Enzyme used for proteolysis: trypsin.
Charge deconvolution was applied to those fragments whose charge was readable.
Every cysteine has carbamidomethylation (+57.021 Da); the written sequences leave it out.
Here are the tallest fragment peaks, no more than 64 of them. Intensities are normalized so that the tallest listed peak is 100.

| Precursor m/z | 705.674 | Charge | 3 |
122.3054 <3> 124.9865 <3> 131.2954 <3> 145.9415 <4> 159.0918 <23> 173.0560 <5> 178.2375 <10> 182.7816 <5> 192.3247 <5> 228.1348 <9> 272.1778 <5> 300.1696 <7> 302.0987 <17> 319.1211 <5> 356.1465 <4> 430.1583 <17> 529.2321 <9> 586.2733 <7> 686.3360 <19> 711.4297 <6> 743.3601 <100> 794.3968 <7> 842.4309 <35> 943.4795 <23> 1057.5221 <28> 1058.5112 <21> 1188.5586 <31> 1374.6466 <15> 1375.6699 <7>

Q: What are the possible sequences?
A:
#1 DGEQVVLWMNTVGPYHNR | 0.99

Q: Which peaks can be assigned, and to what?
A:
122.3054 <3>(none) 124.9865 <3>(none) 131.2954 <3>(none) 145.9415 <4>(none) 159.0918 <23>(imm(W)) 173.0560 <5>(b2) 178.2375 <10>(none) 182.7816 <5>(none) 192.3247 <5>(none) 228.1348 <9>(internal-QV) 272.1778 <5>(internal-LW-CO) 300.1696 <7>(internal-LW) 302.0987 <17>(b3) 319.1211 <5>(none) 356.1465 <4>(none) 430.1583 <17>(b4) 529.2321 <9>(b5) 586.2733 <7>(y10-NH3^2+) 686.3360 <19>(y5) 711.4297 <6>(none) 743.3601 <100>(y6) 794.3968 <7>(none) 842.4309 <35>(y7) 943.4795 <23>(y8) 1057.5221 <28>(y9) 1058.5112 <21>(b9) 1188.5586 <31>(y10) 1374.6466 <15>(y11) 1375.6699 <7>(none)

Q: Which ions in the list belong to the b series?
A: b2, b3, b4, b5 and b9.

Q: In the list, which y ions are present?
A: y5, y6, y7, y8, y9, y10 and y11.

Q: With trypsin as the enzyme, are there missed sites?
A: None.